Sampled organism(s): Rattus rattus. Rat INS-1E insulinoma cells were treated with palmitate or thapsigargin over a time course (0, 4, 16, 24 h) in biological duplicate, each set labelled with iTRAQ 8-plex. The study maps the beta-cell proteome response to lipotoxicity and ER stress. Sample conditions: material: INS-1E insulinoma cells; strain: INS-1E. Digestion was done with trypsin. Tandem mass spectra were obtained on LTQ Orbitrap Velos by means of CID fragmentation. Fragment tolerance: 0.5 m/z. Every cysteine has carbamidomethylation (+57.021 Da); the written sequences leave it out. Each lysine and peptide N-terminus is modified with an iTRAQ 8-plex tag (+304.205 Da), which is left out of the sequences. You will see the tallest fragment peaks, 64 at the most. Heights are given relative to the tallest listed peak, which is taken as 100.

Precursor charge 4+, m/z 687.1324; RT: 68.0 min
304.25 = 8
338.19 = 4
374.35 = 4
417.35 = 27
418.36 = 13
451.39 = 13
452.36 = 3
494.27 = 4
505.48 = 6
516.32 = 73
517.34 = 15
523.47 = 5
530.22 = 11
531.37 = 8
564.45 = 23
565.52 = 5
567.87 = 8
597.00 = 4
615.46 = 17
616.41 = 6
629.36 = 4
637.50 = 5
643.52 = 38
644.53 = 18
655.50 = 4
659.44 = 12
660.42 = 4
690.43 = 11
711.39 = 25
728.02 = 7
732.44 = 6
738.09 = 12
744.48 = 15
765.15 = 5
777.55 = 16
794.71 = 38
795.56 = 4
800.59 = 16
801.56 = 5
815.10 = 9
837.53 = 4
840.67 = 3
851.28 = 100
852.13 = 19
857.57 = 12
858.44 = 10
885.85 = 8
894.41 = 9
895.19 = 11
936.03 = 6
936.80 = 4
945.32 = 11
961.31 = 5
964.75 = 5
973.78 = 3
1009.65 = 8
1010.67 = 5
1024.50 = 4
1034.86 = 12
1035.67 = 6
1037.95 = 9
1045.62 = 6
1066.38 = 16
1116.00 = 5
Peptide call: LLQYSDALEHLLSTGQGVVLER [99%]
Formula: C115[13C]7H201N32[15N]O38; Calculated mass: 2744.5015 Da; Precursor error: -0.4 ppm; Intensity explained: 51%; Bond coverage: 12 of 21
Annotated peaks: b12++ at 851.28, y4 at 516.32, b11++ at 794.71, y3 at 417.35, y5 at 615.46, y7 at 800.59, b17++ at 1066.38, y4 iso1 at 517.34, b10++ at 738.09, y8 at 857.57, b3 at 659.44, b14++ at 945.32, b16++ at 1037.95, y2 at 304.25, y5 iso1 at 616.41, y10 at 1045.62, y7 iso1 at 801.56, y10++ at 523.47, y6-NH3 at 655.50, b6 at 1024.50, b3 iso1 at 660.42, b15++ at 973.78